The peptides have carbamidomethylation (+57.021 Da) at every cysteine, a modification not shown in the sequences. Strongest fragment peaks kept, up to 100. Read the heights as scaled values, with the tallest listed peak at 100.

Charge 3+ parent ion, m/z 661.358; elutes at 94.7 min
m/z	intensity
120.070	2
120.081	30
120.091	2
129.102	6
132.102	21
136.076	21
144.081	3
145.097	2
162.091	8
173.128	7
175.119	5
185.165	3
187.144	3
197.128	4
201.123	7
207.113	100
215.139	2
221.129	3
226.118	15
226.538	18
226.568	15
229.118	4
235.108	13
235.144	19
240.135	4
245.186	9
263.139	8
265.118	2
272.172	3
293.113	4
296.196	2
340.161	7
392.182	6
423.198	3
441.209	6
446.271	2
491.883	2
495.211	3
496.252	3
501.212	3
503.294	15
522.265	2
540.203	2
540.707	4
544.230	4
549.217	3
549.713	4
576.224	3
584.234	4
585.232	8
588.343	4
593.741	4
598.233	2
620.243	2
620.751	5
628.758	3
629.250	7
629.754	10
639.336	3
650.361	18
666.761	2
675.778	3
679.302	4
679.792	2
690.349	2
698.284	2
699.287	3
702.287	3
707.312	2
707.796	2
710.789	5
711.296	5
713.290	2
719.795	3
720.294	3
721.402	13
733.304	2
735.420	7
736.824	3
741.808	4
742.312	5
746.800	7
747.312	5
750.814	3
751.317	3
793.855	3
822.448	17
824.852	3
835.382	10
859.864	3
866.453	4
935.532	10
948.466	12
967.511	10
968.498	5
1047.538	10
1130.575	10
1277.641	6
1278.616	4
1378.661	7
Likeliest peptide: YKLDDAEIVITAFGTVAR
Match probability: 99%
Calculated mass: 1981.0520 Da | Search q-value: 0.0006 | Source protein: 3-methyl-2-oxobutanoate dehydrogenase subunit VorB (CBS1_01015, A0ABX5QPV0) | Protein positions: 244-261 | Organism: Fervidobacterium changbaicum | Neutral mass: 1981.052 Da | Peptide ends: one end was not made by the enzyme
Assignments:
120.08: Imm-F
136.08: Imm-Y
650.36: y(6)
822.45: y(8)
503.29: y(5)
721.40: y(7)
948.47: b(8)
835.38: b(7)
935.53: y(9)
1047.54: b(9)
175.12: y(1)
446.27: y(4)

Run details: The sample material stems from Fervidobacterium changbaicum. Recorded for this sample: strain: CBS-1; genome: CP026721. Digestion of the proteins employed trypsin. The spectra were recorded on Orbitrap Exploris 480.